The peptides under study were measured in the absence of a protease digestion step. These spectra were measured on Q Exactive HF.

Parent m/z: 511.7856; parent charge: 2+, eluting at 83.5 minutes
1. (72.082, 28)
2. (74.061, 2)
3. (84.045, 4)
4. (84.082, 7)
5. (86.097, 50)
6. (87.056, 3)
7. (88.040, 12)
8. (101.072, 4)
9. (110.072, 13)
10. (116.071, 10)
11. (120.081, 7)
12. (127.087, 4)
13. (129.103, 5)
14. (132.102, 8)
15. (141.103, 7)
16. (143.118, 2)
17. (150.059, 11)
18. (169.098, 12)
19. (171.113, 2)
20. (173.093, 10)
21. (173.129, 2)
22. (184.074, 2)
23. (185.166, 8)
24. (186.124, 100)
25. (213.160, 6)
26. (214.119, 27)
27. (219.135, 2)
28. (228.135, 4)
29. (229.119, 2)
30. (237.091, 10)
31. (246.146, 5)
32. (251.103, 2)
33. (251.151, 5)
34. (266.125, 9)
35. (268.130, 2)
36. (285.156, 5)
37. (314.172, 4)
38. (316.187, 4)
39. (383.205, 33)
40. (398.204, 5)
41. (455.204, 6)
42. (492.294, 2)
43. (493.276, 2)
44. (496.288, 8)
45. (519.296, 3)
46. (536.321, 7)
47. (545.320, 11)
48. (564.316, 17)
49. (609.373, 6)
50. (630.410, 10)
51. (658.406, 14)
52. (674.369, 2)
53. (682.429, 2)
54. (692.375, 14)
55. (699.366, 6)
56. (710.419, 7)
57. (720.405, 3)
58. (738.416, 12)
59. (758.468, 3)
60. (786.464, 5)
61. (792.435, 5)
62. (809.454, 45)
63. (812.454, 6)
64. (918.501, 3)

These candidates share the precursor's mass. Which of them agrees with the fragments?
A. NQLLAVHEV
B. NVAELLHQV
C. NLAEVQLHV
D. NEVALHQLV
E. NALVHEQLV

It is B, NVAELLHQV. Matched b and y ions per candidate: 0 for A, 8 for B, 2 for C, 2 for D and 0 for E.

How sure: 99%
Peak identities: 246.146: y2 +QV; 383.205: y3 +H; 496.288: y4 +L; 609.373: y5 +L; 738.416: y6 +E; 809.454: y7 +A; 214.119: b2 +NV; 285.156: b3 +A; 228.135: y2-18; 229.119: y2-17; 720.405: y6-18; 268.130: b3-17; 87.056: a1; 186.124: a2; 143.118: internal VA-28; 171.113: internal VA; 251.151: internal LH; 266.125: internal HQ; 314.172: internal AEL; 492.294: internal LLHQ; 493.276: internal ELLH; 72.082: Imm-V; 84.045: Imm-E-18; 86.097: Imm-L/I; 101.072: Imm-Q; 110.072: Imm-H